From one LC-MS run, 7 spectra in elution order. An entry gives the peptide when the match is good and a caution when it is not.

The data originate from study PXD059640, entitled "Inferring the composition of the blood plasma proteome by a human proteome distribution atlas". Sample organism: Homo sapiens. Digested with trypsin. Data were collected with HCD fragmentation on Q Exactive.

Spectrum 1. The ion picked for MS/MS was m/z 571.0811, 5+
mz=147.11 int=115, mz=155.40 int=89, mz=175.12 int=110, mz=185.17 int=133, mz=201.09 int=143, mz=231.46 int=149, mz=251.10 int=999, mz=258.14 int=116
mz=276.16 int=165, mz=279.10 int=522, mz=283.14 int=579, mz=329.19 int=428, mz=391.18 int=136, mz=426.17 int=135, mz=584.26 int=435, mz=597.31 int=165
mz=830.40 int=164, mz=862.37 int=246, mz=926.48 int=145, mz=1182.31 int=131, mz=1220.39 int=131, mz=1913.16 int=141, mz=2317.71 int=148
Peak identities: none
Shortlist: no peptide assigned

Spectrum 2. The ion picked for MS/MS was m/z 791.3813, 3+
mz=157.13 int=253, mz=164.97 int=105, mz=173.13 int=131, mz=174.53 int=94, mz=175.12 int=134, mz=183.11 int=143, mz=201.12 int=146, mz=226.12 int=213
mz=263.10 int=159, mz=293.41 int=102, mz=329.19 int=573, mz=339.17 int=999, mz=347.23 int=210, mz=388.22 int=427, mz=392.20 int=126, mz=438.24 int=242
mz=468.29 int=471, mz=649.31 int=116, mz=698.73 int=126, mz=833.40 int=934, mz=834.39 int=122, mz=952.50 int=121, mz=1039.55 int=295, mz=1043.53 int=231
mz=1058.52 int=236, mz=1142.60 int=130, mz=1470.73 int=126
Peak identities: none
Shortlist: not identified

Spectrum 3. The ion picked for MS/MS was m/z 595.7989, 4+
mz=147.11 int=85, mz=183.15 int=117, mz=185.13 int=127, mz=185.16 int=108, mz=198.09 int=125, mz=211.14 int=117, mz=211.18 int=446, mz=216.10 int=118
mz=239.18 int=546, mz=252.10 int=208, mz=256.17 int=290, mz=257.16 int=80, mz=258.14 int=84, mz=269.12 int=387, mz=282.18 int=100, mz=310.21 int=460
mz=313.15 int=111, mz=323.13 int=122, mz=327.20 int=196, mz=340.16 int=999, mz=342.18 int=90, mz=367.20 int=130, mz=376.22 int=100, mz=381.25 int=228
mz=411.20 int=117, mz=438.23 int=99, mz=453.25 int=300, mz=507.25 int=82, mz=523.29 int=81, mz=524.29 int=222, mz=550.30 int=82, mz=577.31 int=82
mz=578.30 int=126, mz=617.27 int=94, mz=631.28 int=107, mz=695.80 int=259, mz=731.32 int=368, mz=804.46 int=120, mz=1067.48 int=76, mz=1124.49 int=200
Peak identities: none
Shortlist: no reliable match

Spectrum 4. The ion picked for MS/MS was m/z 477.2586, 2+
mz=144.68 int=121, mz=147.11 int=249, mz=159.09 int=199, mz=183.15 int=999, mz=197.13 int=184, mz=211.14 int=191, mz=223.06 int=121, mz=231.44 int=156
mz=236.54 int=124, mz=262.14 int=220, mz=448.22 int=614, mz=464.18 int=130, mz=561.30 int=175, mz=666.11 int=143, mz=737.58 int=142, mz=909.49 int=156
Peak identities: 183.15 int PI-CO, 448.22 y3, 147.11 y1, 262.14 y2, 159.09 imm(W), 211.14 int PI, 197.13 a2, 561.30 y4
Shortlist: {"(pyro)-QLAPIWDK": "75%"}

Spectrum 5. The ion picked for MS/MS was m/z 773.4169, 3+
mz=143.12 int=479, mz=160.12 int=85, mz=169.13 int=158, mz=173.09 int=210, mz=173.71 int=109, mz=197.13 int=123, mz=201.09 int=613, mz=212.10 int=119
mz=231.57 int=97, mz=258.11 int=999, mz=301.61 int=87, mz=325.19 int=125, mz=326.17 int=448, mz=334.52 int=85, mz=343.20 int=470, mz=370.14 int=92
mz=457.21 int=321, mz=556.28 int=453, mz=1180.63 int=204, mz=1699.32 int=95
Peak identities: none
Shortlist: unidentified

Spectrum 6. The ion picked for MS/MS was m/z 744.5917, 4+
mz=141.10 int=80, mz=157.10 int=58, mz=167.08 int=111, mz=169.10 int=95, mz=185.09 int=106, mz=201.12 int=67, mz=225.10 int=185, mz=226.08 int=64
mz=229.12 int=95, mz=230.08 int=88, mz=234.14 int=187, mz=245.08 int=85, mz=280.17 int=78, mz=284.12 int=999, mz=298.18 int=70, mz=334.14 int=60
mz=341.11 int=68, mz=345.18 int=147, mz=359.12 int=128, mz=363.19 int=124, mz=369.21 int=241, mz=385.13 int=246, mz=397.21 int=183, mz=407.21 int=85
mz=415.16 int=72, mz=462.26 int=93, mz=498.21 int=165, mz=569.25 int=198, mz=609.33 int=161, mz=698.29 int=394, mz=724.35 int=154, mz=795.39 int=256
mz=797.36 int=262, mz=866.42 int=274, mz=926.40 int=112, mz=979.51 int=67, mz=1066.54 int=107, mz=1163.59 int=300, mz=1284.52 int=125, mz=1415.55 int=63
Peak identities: none
Shortlist: no peptide assigned
Several fragments fit a peptide of similar m/z: SHC(cam)IAEVENDEMPADLPSLAADFVESK, charge 4, m/z 744.34; its peaks: 225.10 b2, 234.14 y2, 363.19 y3, 385.13 b3, 462.26 y4, 498.21 b4, 569.25 b5, 609.33 y5, 698.29 b6, 724.35 y6, 795.39 y7, 797.36 b7, 866.42 y8, 926.40 b8, 979.51 y9, 1066.54 y10, 1163.59 y11, 1284.52 b11, 1415.55 b12

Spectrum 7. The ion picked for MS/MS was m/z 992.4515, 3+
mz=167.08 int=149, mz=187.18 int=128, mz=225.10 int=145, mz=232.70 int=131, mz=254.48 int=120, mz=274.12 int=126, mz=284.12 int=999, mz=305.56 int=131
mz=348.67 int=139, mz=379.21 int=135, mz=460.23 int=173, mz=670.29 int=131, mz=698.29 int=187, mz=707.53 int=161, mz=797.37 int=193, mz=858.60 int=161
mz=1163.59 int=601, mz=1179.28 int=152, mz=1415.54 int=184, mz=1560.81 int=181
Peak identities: none
Shortlist: unassigned